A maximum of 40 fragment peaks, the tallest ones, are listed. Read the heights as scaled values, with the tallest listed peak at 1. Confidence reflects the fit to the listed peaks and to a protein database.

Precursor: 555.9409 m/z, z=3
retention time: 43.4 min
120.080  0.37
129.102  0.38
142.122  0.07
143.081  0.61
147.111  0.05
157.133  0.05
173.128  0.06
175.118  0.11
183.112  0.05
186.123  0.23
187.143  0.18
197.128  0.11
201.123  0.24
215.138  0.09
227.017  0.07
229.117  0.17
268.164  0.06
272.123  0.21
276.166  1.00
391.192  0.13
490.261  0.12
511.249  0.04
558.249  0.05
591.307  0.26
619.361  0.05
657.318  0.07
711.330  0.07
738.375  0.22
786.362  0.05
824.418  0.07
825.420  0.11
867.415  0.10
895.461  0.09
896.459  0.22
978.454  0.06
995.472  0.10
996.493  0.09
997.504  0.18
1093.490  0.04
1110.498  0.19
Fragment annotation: y_1 +R 175.12, y_2 +T 276.17, y_3 +D 391.19, y_4 +V 490.26, y_5 +T 591.31, y_6 +F 738.38, y_7 +E 867.42, y_8 +Q 995.47, y_9 +D 1110.50, b_1 +[+43.0058]-V 143.08, b_2 +E 272.12, y_8-NH3 978.45, internal-TV-CO 173.13, internal-TV-H2O 183.11, internal-GK 186.12, internal-TV 201.12, internal-EV 229.12, imm(F) 120.08
Rank 1: [+43.0058]-VEVGKDQEFTVDTR
Certainty: possible, 50%
Also possible: VEVGK[+43.0058]DQEFTVDTR, unlikely, 35%
Same sequence; the site is what is uncertain.
From protein: Filamin-B (FLNB, O75369) | Taxon: Homo sapiens | Neutral mass: 1664.801 Da

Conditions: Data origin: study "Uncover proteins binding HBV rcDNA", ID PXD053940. Origin (species): Homo sapiens. Experimental condition: strain: HepG2-NTCP-K7; material: cell extract; time: 5 min; extract: streptavidin bead pull-down, urea elution. Protease used: trypsin. Instrument: Orbitrap Exploris 480 (fragmentation by HCD).